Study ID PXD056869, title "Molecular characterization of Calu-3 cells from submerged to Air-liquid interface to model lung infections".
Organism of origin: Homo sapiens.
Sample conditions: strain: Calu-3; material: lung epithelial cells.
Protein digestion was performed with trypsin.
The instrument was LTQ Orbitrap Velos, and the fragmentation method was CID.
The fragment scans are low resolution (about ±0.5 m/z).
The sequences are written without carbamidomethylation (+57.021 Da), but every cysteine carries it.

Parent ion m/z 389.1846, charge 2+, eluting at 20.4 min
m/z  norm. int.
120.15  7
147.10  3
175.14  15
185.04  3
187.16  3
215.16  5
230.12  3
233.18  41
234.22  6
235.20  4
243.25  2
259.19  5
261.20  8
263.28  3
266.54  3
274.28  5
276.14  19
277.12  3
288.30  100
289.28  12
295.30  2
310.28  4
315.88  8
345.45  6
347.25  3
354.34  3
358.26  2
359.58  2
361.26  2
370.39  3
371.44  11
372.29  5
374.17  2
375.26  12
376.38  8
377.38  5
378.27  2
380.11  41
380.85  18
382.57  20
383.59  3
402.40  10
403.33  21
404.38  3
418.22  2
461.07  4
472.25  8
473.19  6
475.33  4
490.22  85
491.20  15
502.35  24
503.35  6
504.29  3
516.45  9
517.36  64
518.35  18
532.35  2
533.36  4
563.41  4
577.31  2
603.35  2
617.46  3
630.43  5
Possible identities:
  DASEVEK (60%)
  SAEDLDK (5%)
More than one peptide fits the precursor and some of the fragments.
Neutral mass: 776.355 Da
Interpreted peaks, assuming the first: 380.11 (prec-H2O++); 502.35 (b5); 403.33 (b4); 276.14 (y2); 375.26 (y3); 503.35 (b5 iso1); 274.28 (b3); 404.38 (b4 iso1); 187.16 (b2); 147.10 (y1)